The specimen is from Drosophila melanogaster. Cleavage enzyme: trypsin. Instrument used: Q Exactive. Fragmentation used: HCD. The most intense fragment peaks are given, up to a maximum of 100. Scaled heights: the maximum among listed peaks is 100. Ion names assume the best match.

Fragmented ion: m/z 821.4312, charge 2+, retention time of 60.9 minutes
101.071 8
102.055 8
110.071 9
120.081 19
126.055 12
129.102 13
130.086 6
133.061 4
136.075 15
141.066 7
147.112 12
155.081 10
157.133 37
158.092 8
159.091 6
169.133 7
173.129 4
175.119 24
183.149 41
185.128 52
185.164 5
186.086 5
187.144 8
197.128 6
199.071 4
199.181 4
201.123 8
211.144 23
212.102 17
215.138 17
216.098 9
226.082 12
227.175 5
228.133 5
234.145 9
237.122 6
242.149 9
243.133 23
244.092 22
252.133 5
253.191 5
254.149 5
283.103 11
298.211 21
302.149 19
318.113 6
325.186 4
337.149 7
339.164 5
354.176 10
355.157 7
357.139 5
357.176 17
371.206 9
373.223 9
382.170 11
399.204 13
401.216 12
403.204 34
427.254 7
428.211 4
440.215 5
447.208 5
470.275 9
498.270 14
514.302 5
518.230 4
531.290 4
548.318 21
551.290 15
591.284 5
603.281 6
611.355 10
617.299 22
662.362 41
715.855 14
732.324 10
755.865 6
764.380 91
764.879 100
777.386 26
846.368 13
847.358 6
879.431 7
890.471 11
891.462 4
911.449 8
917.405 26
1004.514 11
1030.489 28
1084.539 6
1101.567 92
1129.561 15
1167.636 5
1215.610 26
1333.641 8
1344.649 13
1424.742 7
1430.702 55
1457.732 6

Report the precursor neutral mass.
A neutral mass of 1640.848 Da follows from (m/z − 1.00728) × 2.

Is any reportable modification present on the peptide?
No reportable modification.

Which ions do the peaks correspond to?
| m/z | ion |
|---|---|
| 102.055 | Imm-E |
| 136.075 | Imm-Y |
| 157.133 | a2 |
| 158.092 | y1-NH3 |
| 175.119 | y1 |
| 185.128 | b2 |
| 298.211 | b3 |
| 325.186 | internal PNI |
| 339.164 | internal LEN-H2O |
| 357.176 | internal LEN |
| 427.254 | b4 |
| 440.215 | internal PNID |
| 531.290 | y4-NH3 |
| 548.318 | y4 |
| 551.290 | y9++ |
| 662.362 | y5 |
| 777.386 | y6 |
| 890.471 | y7 |
| 1004.514 | y8 |
| 1084.539 | y9-NH3 |
| 1101.567 | y9 |
| 1215.610 | y10 |
| 1344.649 | y11 |
| 1457.732 | y12 |

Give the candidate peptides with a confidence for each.
AILENPNIDNPYLR (very high, 99%)

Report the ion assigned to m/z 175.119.
That's y1 at m/z 175.119, in other words the last residue (R), charge 1+.

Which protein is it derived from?
Transcription initiation factor TFIID subunit 8 (Taf8, Q9VWY6), residues 273 to 286.

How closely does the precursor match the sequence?
The calculated m/z equals 821.4334; accordingly, the error equals -2.7 ppm.

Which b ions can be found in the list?
b2, b3 and b4.